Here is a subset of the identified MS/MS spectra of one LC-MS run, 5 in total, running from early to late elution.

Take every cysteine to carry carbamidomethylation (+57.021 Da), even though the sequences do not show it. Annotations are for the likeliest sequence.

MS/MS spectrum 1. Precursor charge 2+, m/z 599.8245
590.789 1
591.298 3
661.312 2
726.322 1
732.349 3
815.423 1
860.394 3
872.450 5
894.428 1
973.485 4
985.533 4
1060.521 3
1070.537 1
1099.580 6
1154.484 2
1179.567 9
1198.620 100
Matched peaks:
  815.423 y8+
  872.450 y9+
  985.533 y10+
  1099.580 y11+
Sequence: VNLGSARPEGAK
Confidence in the match: 90%
Theoretical neutral mass: 1197.6466 Da; Mass error: -10.1 ppm
Likely interfering peptide: HSLQAVEEER/2 at m/z 599.29, with y5+ 661.312, y6+ 732.349, b8+ 894.428, y9+ 1060.521

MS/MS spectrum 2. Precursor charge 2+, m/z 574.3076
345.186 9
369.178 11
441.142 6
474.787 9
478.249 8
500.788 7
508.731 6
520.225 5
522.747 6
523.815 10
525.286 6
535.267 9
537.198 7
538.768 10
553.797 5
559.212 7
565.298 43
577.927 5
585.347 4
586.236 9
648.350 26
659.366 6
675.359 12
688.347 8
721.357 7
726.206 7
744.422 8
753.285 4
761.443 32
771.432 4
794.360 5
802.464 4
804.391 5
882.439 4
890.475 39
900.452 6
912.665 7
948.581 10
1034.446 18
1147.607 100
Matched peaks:
  369.178 b3-H2O+
  478.249 y4+
  500.788 y9-H2O++
  535.267 y5+
  565.298 p-H2O++
  648.350 y6+
  744.422 y7-NH3+
  761.443 y7+
  771.432 b7+
  882.439 b8-H2O+
  890.475 y8+
  900.452 b8+
  1147.607 p+
Sequence: EKELLGTETK
Confidence in the match: 99%
Theoretical neutral mass: 1146.6132 Da; Mass error: -10.9 ppm

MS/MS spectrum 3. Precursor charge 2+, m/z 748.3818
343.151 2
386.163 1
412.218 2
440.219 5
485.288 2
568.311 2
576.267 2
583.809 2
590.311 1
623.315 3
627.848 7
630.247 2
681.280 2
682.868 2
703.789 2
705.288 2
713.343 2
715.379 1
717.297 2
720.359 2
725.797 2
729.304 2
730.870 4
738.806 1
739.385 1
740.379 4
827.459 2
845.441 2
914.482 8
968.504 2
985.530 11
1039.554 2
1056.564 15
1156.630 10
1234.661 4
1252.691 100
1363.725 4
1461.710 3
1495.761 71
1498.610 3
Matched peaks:
  412.218 a4+
  440.219 b4+
  568.311 y5-NH3+
  739.385 p-H2O++
  827.459 y7+
  914.482 y8+
  968.504 y9-NH3+
  985.530 y9+
  1039.554 y10-NH3+
  1056.564 y10+
  1234.661 y12-H2O+
  1252.691 y12+
  1363.725 y13-H2O+
Sequence: NEPVAASLETSLHK
Confidence in the match: 90%
Theoretical neutral mass: 1494.7678 Da; Mass error: -12.5 ppm

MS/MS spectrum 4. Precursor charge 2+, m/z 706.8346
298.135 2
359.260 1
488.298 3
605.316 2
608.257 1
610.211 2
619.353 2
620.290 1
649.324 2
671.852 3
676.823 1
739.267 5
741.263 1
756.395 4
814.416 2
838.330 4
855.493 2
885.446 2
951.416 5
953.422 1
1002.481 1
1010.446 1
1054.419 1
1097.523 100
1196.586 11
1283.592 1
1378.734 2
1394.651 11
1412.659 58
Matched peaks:
  298.135 b3-H2O+
  359.260 y3+
  488.298 y4+
  619.353 y5+
  649.324 y11++
  739.267 int PDEHME
  756.395 y6+
  885.446 y7+
  1054.419 b9+
  1097.523 y9+
  1196.586 y10+
  1412.659 p+
Sequence: DTVPDEHMEVLK
Confidence in the match: 99%
Theoretical neutral mass: 1411.6653 Da; Mass error: -7.6 ppm

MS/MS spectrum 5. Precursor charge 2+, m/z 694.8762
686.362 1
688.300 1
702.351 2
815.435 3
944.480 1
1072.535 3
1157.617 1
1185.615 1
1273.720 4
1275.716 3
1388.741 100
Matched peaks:
  686.362 p-NH3++
  702.351 b6+
  815.435 b7+
  944.480 b8+
  1072.535 b9+
  1157.617 a10+
  1185.615 b10+
  1273.720 y11+
  1388.741 p+
Sequence: DGRPLYIEQLGK
Confidence in the match: 90%
Theoretical neutral mass: 1387.7460 Da; Mass error: -5.8 ppm

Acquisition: Source species: Periconia digitata. Recorded for this sample: strain: Y3 (CNCM I-4278); material: mycelium. Proteins were subjected to digestion with trypsin. Instrument = timsTOF Pro.